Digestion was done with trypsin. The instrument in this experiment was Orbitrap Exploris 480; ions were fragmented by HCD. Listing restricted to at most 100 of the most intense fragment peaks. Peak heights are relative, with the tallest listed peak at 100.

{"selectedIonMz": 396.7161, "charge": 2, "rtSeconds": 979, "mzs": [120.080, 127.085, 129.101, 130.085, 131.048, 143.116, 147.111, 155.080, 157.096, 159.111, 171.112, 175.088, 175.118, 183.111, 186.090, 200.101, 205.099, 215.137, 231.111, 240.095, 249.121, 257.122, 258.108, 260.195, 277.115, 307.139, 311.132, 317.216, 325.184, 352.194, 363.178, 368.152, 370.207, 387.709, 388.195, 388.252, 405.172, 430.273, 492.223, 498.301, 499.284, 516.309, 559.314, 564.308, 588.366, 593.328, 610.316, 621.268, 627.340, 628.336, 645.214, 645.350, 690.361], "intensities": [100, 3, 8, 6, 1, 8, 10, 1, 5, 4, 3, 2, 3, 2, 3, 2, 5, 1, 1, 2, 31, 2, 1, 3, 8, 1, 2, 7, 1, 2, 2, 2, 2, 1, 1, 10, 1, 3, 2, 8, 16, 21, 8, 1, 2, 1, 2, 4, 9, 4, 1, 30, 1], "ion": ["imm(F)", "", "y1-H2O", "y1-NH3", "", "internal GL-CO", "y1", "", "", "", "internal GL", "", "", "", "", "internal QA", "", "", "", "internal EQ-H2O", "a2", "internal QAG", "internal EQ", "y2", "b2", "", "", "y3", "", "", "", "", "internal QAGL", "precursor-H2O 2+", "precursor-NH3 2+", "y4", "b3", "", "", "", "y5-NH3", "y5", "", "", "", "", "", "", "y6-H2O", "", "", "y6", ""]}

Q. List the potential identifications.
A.
- FEQAGLK [99%]

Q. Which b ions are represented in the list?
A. b2 and b3.

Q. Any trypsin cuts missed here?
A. None were missed.

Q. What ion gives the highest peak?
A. The annotation at m/z 120.080 is imm(F), which stands for the immonium ion of phenylalanine.